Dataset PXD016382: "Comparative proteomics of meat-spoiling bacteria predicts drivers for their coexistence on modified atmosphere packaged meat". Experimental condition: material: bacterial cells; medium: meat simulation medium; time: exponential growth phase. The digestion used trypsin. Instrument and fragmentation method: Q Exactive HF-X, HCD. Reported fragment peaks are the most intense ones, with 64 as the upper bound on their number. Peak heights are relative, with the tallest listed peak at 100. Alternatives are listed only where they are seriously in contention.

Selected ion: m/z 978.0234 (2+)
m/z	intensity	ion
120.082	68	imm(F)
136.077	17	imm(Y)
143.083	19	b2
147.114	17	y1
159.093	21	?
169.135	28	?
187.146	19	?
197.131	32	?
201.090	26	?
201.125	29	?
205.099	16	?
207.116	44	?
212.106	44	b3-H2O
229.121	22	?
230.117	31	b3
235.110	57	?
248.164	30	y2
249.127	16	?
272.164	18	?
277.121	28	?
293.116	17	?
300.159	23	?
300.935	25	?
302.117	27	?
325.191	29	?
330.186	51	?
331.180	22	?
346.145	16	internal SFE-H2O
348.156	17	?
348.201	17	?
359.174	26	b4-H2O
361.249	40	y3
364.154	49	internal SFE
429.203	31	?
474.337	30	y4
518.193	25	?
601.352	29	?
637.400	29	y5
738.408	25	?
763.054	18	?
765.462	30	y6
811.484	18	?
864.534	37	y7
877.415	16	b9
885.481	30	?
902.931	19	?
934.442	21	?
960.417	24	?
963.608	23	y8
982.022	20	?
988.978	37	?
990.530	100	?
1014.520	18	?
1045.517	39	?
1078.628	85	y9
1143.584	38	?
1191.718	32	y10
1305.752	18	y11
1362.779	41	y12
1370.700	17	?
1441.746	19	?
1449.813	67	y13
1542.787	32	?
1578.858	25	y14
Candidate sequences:
#1 AASFESGNIDVVQYLLTK	almost certain
Calculated mass: 1954.0048 Da
Error: +14.1 ppm
Bonds covered: 16 of 17
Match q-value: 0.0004
Cleavage: one end was not made by the enzyme